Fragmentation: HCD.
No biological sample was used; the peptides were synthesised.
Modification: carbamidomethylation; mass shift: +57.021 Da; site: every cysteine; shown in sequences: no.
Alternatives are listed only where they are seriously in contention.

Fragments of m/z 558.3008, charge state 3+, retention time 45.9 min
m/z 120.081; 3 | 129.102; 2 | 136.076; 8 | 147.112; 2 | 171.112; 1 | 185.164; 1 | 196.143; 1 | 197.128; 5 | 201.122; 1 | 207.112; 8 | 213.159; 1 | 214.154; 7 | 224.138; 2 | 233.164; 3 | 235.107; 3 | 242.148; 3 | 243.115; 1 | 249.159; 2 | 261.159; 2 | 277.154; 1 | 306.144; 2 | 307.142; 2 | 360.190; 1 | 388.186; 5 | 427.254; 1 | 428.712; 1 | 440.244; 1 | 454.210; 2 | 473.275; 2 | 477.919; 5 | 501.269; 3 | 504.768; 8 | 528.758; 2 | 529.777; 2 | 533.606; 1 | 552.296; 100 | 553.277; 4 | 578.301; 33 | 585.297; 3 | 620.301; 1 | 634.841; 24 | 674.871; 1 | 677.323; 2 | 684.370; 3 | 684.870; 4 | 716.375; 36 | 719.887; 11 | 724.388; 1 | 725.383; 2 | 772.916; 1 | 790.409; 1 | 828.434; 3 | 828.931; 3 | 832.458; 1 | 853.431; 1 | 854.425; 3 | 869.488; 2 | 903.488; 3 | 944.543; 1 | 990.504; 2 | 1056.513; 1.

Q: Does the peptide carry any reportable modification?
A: The answer is no.

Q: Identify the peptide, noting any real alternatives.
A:
* QIYLFERGIVFCK - 0.99

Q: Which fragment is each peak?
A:
F immonium: 120.081
y1-H2O: 129.102
Y immonium: 136.076
y1: 147.112
int GI: 171.112
int IV-CO: 185.164
int IV: 213.159
a2: 214.154
b2-H2O: 224.138
int LF-CO: 233.164
b2: 242.148
int IY-CO: 249.159
int LF: 261.159
int IY: 277.154
y2: 307.142
b3-NH3: 388.186
y7^2+: 440.244
y3: 454.210
y11^3+: 477.919
b4-NH3: 501.269
y8^2+: 504.768
precursor-H2O^3+: 552.296
y4: 553.277
y9^2+: 578.301
y10^2+: 634.841
b11-H2O^2+: 674.871
y11^2+: 716.375
y12^2+: 772.916
b8-NH3: 990.504